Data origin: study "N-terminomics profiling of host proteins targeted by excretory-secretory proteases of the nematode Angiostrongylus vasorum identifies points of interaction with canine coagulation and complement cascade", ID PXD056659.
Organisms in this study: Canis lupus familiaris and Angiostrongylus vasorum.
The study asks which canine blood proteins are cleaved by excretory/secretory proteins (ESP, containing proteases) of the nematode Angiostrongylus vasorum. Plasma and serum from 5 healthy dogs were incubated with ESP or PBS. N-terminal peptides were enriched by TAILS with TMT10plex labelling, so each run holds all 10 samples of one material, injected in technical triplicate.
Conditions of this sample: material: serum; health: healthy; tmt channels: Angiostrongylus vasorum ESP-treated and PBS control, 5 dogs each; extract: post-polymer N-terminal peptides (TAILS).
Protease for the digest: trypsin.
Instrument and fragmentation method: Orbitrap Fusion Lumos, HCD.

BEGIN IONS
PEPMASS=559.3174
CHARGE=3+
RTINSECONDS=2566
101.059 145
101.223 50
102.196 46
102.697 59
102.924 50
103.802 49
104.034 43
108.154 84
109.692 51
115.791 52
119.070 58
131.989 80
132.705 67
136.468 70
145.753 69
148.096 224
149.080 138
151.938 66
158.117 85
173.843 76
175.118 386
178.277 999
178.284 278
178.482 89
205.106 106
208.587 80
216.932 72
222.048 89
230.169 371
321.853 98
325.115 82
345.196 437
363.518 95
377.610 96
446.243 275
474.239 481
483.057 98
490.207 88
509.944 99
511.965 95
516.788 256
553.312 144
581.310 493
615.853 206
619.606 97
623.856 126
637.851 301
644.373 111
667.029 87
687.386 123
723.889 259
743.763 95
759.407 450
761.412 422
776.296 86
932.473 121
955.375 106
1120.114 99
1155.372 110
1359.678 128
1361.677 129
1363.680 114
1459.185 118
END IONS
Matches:
- (tmt)-TDNK(tmt)DELVQR: very high
Formula: C65[13C]8H124N18[15N]2O24
Monoisotopic mass: 1674.9306 Da
Error: -0.2 ppm
Matched intensity: 26%
Bond coverage: 6 of 9
Order not fixed by the main ion series: T1-D2, N3-D5
Annotation: 175.12 is y1; 230.17 is whole tag; 446.24 is b2; 516.79 is b5^2; 553.31 is parent-H2O^3; 581.31 is b6^2; 615.85 is y8^2; 637.85 is b7^2; 644.37 is y5; 687.39 is b8^2